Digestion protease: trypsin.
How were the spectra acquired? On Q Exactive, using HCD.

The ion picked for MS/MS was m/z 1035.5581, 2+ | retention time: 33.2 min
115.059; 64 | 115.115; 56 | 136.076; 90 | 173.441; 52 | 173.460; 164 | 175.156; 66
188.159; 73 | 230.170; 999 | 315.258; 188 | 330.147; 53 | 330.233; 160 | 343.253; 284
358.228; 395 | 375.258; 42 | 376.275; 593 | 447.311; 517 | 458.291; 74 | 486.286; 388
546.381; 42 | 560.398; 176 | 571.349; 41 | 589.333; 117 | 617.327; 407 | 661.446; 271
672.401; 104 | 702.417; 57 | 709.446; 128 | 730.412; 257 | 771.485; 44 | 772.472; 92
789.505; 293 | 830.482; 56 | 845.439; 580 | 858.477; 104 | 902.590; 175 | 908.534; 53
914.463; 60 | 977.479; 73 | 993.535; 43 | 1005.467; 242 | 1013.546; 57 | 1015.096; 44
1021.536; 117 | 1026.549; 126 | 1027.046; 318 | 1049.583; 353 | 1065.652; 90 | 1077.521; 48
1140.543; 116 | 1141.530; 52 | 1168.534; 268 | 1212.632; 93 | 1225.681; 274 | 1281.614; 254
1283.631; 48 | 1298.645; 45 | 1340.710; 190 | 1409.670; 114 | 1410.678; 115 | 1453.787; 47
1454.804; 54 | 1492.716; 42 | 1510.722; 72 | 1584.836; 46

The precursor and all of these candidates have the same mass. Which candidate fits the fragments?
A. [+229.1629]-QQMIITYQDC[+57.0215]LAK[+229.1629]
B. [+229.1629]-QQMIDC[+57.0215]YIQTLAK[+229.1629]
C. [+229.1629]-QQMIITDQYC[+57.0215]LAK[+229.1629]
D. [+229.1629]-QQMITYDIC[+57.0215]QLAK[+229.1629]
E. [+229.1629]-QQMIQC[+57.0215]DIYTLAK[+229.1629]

It's B: [+229.1629]-QQMIDC[+57.0215]YIQTLAK[+229.1629].

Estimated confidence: 0.99
What each peak is: 136.076 is Y immonium | 230.170 is tag ion | 330.233 is a(1) | 358.228 is b(1) | 376.275 is y(1) | 447.311 is y(2) | 458.291 is a(2) | 486.286 is b(2) | 560.398 is y(3) | 589.333 is a(3) | 617.327 is b(3) | 661.446 is y(4) | 702.417 is a(4) | 730.412 is b(4) | 771.485 is y(5)-H2O | 772.472 is y(5)-NH3 | 789.505 is y(5) | 845.439 is b(5) | 902.590 is y(6) | 977.479 is a(6) | 1005.467 is b(6) | 1026.549 is prec-H2O²⁺ | 1027.046 is prec-NH3²⁺ | 1065.652 is y(7) | 1140.543 is a(7) | 1168.534 is b(7) | 1225.681 is y(8) | 1281.614 is b(8) | 1340.710 is y(9) | 1409.670 is b(9) | 1410.678 is b(9) 13C | 1453.787 is y(10) | 1492.716 is b(10)-H2O | 1510.722 is b(10) | 1584.836 is y(11)